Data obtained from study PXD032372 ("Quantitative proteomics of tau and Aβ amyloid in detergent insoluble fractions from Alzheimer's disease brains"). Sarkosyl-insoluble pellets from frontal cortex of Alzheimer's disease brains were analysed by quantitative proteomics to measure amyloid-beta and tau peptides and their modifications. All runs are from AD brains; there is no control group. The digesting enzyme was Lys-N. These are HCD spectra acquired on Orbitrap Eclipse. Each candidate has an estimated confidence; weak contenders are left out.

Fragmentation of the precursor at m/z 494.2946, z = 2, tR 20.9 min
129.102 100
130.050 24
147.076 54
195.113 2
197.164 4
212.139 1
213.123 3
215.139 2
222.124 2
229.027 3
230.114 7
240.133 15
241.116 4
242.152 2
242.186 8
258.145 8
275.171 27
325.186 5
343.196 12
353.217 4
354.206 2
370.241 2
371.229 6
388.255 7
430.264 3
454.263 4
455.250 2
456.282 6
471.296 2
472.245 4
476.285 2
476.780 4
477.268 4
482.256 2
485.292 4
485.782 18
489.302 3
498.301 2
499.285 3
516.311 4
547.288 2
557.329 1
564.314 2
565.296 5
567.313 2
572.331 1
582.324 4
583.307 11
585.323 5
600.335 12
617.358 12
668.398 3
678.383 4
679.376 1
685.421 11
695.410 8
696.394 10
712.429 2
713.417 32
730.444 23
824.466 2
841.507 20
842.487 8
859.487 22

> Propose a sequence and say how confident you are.
KELTQIKQ
Confidence: confident

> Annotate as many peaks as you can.
- 130.050: y1-NH3
- 147.076: y1
- 215.139: internal-LT
- 230.114: internal-TQ
- 240.133: b2-H2O
- 241.116: b2-NH3
- 242.152: internal-QI
- 242.186: internal-IK
- 258.145: b2
- 275.171: y2
- 325.186: internal-LTQ-H2O
- 343.196: internal-LTQ
- 353.217: b3-H2O
- 354.206: b3-NH3
- 370.241: y3-H2O
- 371.229: b3
- 388.255: y3
- 454.263: b4-H2O
- 455.250: b4-NH3
- 456.282: internal-LTQI
- 485.292: precursor-H2O++
- 485.782: precursor-NH3++
- 498.301: y4-H2O
- 499.285: y4-NH3
- 516.311: y4
- 582.324: b5-H2O
- 583.307: b5-NH3
- 600.335: b5
- 617.358: y5
- 685.421: a6
- 695.410: b6-H2O
- 696.394: b6-NH3
- 712.429: y6-H2O
- 713.417: b6
- 730.444: y6
- 841.507: b7
- 859.487: y7

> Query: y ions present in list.
y1, y2, y3, y4, y5, y6 and y7.

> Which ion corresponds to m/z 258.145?
At m/z 258.145: b2, corresponding to the first 2 residues (KE), charge 1+.

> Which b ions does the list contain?
b2, b3, b5, b6 and b7.